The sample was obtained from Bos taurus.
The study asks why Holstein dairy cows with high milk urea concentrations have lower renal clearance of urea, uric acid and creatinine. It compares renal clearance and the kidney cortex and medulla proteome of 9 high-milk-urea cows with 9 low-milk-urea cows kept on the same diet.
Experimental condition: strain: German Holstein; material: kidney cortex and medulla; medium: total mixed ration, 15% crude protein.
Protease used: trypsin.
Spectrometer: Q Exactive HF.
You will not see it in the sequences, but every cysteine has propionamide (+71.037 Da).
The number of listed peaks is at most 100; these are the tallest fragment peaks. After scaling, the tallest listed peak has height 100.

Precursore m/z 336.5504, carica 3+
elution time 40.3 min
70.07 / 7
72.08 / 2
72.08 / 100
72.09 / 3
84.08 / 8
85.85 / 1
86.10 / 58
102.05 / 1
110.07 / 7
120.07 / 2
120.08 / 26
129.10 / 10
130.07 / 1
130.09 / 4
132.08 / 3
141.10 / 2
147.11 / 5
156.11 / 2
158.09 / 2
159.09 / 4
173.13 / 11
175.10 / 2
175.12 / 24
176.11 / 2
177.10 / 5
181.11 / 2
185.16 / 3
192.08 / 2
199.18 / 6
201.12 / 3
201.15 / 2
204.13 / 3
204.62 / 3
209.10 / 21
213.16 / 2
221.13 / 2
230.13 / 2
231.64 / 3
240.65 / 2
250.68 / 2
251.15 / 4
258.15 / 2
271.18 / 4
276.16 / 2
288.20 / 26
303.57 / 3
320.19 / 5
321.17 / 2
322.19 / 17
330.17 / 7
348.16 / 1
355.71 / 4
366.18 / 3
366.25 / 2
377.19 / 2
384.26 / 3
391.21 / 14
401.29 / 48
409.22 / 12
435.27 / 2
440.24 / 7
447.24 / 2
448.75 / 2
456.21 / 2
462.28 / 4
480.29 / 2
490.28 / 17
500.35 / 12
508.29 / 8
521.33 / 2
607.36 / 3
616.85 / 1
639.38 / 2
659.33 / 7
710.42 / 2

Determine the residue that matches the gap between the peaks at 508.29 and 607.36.
The observed gap, 99.07, agrees with the residue mass of valine (V), 99.07.

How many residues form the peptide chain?
A total of 9 residues.

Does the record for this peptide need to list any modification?
No modifications to list.

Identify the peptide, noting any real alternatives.
AHLSVVLLR, 99%

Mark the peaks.
175.12 -> y1 +R | 288.20 -> y2 +L | 401.29 -> y3 +L | 201.15 -> y3++ | 500.35 -> y4 +V | 250.68 -> y4++ | 209.10 -> b2 +AH | 322.19 -> b3 +L | 409.22 -> b4 +S | 508.29 -> b5 +V | 607.36 -> b6 +V | 158.09 -> y1-NH3 | 271.18 -> y2-NH3 | 384.26 -> y3-NH3 | 391.21 -> b4-H2O | 490.28 -> b5-H2O | 181.11 -> a2 | 480.29 -> a5 | 173.13 -> internal LS-CO | 185.16 -> internal VL-CO | 201.12 -> internal LS | 213.16 -> internal VL | 251.15 -> internal HL | 72.08 -> imm. V | 86.10 -> imm. L/I | 110.07 -> imm. H

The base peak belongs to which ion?
The ion imm. V accounts for m/z 72.08: the immonium ion of valine.

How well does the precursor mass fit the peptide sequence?
That is an error of +0.6 ppm, since the calculated m/z is 336.5502.